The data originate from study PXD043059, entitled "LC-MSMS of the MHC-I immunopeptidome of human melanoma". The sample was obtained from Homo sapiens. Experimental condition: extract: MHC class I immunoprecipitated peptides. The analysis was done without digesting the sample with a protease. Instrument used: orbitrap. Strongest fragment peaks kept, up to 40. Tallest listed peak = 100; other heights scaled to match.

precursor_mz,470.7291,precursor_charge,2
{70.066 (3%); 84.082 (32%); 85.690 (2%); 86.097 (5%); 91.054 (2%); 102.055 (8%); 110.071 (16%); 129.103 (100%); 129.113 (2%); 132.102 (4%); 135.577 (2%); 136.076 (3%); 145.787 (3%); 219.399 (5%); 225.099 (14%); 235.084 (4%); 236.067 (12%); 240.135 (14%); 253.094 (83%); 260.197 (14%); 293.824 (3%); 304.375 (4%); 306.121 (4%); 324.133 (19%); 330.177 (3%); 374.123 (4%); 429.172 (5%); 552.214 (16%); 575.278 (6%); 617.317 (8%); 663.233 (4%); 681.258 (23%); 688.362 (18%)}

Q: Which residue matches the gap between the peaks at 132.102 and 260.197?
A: Difference 128.095, in line with lysine (K) (residue mass 128.095).

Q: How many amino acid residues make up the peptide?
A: 9 residues.

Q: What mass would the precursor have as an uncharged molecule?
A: It is 939.444 Da, since (m/z − 1.00728) × 2 gives that value.

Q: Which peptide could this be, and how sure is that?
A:
- DHAGGNEKL - 0.99

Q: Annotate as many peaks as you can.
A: y1 +L 132.102, y2 +K 260.197, y6 617.317, y7 +A 688.362, b2 +DH 253.094, b3 +A 324.133, b6 +GGN 552.214, b7 +E 681.258, b2-H2O 235.084, b3-H2O 306.121, a2 225.099, imm(K-NH3) 84.082, imm(L/I) 86.097, imm(E) 102.055, imm(H) 110.071